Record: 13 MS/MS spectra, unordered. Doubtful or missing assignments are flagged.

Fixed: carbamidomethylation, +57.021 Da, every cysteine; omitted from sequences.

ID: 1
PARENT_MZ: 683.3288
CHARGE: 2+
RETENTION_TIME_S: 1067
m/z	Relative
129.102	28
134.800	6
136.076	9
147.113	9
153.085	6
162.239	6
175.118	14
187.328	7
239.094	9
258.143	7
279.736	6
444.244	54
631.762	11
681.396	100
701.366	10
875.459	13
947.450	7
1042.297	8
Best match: no reliable match

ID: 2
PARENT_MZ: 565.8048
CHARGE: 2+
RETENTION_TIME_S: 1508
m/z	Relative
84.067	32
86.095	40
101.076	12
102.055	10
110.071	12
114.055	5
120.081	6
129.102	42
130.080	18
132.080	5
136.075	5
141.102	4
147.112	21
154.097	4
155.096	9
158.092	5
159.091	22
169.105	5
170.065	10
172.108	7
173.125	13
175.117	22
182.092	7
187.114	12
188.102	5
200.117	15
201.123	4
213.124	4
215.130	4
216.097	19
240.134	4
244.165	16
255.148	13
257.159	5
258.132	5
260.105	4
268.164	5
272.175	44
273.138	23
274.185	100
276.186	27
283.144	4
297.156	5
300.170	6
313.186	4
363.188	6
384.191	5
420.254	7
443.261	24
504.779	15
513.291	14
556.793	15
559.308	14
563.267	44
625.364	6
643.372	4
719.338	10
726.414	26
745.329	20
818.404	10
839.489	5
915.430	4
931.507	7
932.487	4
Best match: no peptide assigned

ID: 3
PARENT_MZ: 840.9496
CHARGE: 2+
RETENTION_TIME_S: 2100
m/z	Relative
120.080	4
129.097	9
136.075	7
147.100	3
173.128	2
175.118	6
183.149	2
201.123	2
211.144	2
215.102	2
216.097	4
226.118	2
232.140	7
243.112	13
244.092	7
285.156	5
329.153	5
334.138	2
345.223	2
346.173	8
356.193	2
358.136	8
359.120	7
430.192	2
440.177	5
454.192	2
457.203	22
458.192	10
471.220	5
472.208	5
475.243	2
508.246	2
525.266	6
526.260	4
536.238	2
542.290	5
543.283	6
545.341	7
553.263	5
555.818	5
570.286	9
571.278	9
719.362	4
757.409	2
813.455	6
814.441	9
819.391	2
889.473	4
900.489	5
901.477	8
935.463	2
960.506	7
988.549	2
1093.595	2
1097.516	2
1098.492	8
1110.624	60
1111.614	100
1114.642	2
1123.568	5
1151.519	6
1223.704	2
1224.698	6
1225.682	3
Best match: unidentified

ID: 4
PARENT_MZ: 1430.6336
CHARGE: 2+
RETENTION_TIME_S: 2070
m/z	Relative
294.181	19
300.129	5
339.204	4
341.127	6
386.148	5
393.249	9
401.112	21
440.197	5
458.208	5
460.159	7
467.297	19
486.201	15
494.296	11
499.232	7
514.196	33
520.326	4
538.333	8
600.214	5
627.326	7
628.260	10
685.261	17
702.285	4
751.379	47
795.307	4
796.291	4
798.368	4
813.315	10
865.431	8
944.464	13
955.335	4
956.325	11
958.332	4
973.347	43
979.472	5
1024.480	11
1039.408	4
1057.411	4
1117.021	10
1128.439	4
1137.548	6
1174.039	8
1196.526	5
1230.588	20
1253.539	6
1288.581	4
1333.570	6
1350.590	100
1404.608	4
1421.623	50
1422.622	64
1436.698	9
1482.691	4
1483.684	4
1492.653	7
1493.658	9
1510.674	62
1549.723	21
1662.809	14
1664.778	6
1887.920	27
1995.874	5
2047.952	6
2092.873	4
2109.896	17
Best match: no peptide assigned

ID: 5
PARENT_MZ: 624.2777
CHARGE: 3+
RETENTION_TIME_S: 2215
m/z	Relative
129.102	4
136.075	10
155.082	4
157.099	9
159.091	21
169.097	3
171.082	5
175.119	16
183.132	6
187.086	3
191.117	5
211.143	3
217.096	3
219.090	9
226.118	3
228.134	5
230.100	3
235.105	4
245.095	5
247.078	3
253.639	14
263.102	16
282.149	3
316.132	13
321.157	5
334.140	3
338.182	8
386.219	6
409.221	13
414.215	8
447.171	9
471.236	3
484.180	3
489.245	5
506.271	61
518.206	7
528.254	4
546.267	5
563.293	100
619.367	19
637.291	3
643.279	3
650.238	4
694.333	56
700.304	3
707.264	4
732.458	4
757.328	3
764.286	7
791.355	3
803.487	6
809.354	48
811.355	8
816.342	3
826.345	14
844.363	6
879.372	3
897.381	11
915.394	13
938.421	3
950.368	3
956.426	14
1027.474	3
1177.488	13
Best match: no confident match

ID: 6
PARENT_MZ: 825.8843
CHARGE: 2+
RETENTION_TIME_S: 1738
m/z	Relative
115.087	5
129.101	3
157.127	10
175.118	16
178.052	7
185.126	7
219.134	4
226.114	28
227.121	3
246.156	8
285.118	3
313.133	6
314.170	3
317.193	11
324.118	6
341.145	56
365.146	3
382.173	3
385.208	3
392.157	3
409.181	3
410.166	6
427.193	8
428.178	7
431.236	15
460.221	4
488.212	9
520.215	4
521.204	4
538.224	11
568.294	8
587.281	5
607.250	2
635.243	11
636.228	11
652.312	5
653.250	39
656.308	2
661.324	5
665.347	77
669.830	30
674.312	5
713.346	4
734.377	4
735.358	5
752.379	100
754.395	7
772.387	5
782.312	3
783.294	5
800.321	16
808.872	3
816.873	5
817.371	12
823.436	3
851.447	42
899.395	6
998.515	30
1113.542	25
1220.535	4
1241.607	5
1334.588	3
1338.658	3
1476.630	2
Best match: unassigned

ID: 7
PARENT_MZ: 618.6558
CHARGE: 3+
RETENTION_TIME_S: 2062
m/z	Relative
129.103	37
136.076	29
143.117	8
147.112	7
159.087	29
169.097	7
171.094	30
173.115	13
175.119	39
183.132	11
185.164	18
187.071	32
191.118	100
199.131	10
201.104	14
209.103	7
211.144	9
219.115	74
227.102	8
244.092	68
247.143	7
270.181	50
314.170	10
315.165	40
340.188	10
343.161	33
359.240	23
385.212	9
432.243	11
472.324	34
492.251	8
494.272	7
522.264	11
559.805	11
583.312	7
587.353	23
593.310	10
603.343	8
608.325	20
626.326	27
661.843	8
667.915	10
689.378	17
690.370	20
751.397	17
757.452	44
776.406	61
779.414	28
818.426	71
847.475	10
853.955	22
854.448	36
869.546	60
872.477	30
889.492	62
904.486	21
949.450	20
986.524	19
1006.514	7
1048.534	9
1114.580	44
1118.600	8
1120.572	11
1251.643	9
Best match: unidentified

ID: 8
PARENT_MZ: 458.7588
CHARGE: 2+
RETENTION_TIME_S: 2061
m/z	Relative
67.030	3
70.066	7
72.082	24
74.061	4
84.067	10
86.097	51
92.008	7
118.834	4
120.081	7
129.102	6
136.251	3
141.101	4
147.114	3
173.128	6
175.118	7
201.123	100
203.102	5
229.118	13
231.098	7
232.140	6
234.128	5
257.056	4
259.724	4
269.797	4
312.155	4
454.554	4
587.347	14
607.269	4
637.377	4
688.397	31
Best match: DITELIGR
Estimated probability: 0.65
Marked peaks:
- immonium T, 74.061
- immonium L/I, 86.097
- y1, 175.118
- a2, 201.123
- int(TE-CO), 203.102
- b2, 229.118
- int(TE), 231.098
- y2, 232.140
- b3-H2O, 312.155
- y5, 587.347
- y6, 688.397

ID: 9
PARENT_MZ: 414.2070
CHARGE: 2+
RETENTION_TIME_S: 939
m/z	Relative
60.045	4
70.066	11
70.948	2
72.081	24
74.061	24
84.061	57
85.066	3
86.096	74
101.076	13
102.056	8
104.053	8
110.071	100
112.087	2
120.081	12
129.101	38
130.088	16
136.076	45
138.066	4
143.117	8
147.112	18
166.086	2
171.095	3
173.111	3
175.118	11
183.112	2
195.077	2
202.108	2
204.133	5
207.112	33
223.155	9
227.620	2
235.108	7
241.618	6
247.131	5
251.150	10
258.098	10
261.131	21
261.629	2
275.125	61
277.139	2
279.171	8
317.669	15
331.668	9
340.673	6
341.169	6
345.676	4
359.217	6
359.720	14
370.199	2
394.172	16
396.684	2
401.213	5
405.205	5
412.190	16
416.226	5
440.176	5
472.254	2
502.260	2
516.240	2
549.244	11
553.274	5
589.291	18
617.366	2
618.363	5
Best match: unassigned

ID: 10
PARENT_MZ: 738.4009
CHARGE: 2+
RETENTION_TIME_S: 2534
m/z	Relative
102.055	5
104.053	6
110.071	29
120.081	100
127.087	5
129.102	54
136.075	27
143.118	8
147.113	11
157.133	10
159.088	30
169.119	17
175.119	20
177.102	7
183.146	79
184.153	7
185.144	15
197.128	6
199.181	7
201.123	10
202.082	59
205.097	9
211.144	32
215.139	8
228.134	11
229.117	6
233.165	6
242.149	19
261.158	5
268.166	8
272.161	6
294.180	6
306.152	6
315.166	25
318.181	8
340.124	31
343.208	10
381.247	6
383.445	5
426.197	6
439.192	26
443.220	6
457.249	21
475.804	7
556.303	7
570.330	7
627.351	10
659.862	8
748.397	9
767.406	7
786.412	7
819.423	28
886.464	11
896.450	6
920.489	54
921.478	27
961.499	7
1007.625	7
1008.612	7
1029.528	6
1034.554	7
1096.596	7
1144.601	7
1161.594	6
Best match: SNLQLPLFDLMGK
Estimated probability: 0.65
Marked peaks:
- immonium M, 104.053
- immonium F, 120.081
- y1-H2O, 129.102
- y1, 147.113
- b2, 202.082
- b3, 315.166
- b4-NH3, 426.197
- b4, 443.220
- b5, 556.303
- y8, 920.489
- y10-NH3, 1144.601

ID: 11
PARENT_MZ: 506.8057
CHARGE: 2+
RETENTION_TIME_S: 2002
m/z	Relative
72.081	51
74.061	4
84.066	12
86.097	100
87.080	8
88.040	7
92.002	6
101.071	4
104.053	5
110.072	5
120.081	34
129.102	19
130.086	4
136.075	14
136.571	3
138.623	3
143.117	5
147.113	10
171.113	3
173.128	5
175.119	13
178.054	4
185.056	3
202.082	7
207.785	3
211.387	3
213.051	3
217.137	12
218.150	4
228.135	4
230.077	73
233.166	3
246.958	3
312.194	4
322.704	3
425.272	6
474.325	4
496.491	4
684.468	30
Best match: unassigned

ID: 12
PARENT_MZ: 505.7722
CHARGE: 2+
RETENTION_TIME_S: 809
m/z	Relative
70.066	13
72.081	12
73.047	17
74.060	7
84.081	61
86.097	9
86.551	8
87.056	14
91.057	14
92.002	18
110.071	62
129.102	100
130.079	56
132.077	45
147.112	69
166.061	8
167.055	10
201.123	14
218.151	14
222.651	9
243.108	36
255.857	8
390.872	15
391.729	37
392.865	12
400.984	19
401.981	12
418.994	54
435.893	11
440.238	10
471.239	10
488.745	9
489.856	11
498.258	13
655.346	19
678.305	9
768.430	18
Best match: NQLSHNVAK
Estimated probability: 0.70
Marked peaks:
- immonium V, 72.081
- immonium K-NH3, 84.081
- immonium L/I, 86.097
- a1, 87.056
- immonium H, 110.071
- y1-H2O, 129.102
- y1, 147.112
- y2-NH3, 201.123
- y2, 218.151
- b2, 243.108
- y8-NH3 2+, 440.238
- y6, 655.346
- y7, 768.430

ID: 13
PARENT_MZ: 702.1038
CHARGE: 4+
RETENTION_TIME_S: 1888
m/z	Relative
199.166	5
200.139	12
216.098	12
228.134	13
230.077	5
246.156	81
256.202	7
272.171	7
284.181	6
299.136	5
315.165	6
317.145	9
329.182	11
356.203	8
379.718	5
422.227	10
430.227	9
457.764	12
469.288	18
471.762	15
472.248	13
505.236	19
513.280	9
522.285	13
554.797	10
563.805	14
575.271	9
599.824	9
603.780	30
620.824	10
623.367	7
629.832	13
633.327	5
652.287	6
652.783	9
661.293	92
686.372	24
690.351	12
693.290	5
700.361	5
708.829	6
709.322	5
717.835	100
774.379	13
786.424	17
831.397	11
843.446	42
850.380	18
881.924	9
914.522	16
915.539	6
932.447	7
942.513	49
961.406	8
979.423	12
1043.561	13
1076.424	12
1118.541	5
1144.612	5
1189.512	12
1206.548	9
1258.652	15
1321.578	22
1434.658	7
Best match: AAGRLPGYGVTTNIINGGLECGKGSDAR at M+1
Estimated probability: 0.90
Molecular formula: C117H194N38O40S
Calculated monoisotopic mass: 2803.4035 Da
Backbone bonds with an ion: 18 of 27
Marked peaks:
- int(NI-CO), 200.139
- y4-NH3 2+, 216.098
- int(NI), 228.134
- y2, 246.156
- int(TTN-H2O), 299.136
- int(TTN), 317.145
- int(TNI), 329.182
- b4, 356.203
- b9 2+, 422.227
- int(TTNI), 430.227
- b5, 469.288
- b10 2+, 471.762
- y5, 505.236
- b11-H2O 2+, 513.280
- b11 2+, 522.285
- b12-H2O 2+, 563.805
- y11 2+, 575.271
- y12 2+, 603.780
- b13-H2O 2+, 620.824
- b7, 623.367
- b13 2+, 629.832
- y6, 633.327
- y13-NH3 2+, 652.287
- y13-NH3 2+ iso1, 652.783
- b14 2+, 686.372
- y7, 690.351
- y14-NH3 2+, 708.829
- b8, 786.424
- b9, 843.446
- y8, 850.380
- a10, 914.522
- b10, 942.513
- y9-H2O, 961.406
- y9, 979.423
- b11, 1043.561
- b12, 1144.612
- y12, 1206.548
- b13, 1258.652

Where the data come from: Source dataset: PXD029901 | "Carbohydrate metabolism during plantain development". This one is from Musa AAB Group. Fruit pulp proteomes of two plantain banana cultivars were followed from bunch emergence to maturity to study starch and sugar synthesis and breakdown. Five plants per cultivar were sampled repeatedly, one fruit per plant, at successive weeks after bunch emergence (6 to 12 weeks analysed by proteomics), combined with metabolite quantification and flux modelling. Sample details: material: fruit pulp; extract: phenol extraction, ammonium acetate precipitation, tryptic digest. enzyme=trypsin. Tandem mass spectra were obtained on Q Exactive.